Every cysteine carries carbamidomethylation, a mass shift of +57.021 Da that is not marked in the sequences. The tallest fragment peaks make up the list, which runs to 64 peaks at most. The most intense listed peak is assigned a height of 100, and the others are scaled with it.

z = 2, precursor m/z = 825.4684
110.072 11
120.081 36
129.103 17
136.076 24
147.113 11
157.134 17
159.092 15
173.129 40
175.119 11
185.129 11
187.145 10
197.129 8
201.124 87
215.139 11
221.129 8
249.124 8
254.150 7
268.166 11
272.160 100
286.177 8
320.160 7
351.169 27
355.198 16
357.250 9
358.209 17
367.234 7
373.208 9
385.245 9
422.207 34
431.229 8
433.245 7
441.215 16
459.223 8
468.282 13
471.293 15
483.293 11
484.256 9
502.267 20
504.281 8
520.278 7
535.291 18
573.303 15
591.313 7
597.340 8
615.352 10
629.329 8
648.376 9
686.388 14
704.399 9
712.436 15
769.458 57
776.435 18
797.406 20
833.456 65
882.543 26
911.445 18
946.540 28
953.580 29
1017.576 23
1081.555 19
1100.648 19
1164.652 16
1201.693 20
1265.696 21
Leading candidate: SLAITFAIGGALLAGM(+15.99)K 99%
Modifications: oxidation on M16 | Monoisotopic mass: 1648.9222 Da | Matched intensity: 78% | Backbone bonds with an ion: 13 of 16 | Protein match: Protein SCO1 homolog, mitochondrial (SCO1, O75880) | Order taken from the database: S1-L2, G10-A11, G15-M16
Assignments: 120.081 = imm. F; 129.103 = y(1)-H2O; 147.113 = y(1); 157.134 = int LA-CO; 173.129 = a(2); 185.129 = int LA; 187.145 = int IT-CO; 197.129 = int IT-H2O; 201.124 = b(2); 215.139 = int IT; 221.129 = int TF-CO; 249.124 = int TF; 254.150 = b(3)-H2O; 268.166 = int AIT-H2O; 272.160 = b(3); 286.177 = int AIT; 320.160 = int TFA; 351.169 = y(3); 357.250 = a(4); 358.209 = y(4)-CH4SO; 367.234 = b(4)-H2O; 385.245 = b(4); 422.207 = y(4); 433.245 = int AITF; 468.282 = b(5)-H2O; 471.293 = y(5)-CH4SO; 535.291 = y(5); 615.352 = b(6)-H2O; 648.376 = y(6); 686.388 = b(7)-H2O; 704.399 = b(7); 712.436 = y(8)-CH4SO; 769.458 = y(9)-CH4SO; 776.435 = y(8); 833.456 = y(9); 882.543 = y(10)-CH4SO; 946.540 = y(10); 953.580 = y(11)-CH4SO; 1017.576 = y(11); 1100.648 = y(12)-CH4SO; 1164.652 = y(12); 1201.693 = y(13)-CH4SO; 1265.696 = y(13)

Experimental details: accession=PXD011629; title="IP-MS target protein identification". Experimental condition: material: SDS-PAGE gel band of immunoprecipitate; treatment: immunoprecipitation with monoclonal antibody; extract: antibody pull-down, in-gel digest. Digestion of the proteins employed trypsin. Ion dissociation was performed by HCD.